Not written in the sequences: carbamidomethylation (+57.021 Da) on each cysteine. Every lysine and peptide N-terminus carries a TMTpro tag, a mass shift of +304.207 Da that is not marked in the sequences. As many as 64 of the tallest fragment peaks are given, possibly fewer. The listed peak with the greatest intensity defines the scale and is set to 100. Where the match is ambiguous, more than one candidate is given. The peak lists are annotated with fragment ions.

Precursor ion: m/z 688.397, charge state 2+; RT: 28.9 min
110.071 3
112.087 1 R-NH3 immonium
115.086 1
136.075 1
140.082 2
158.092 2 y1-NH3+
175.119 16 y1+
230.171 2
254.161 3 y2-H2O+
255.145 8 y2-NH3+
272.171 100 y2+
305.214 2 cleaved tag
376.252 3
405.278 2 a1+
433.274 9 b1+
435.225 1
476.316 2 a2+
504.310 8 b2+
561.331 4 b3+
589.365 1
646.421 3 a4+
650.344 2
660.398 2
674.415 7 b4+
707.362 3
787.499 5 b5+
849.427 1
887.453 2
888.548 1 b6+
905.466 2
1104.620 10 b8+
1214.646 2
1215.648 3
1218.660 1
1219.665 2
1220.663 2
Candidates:
* QAGLLTTDPR	firm
Chemical formula: C53[13C]7H103N15[15N]2O19; Calculated monoisotopic mass: 1374.7792 Da; Bonds covered: 8 of 9; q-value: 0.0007; Protein: Small ribosomal subunit protein uS9m (MRPS9, P82933); Position in protein: 366-375; Organism: Homo sapiens; Residues the ladder does not order: T7-D8

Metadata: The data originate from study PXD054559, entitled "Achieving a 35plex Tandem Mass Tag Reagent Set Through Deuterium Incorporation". Sample from Homo sapiens. Conditions of this sample: material: cells. Protease: trypsin. The fragmentation method was HCD.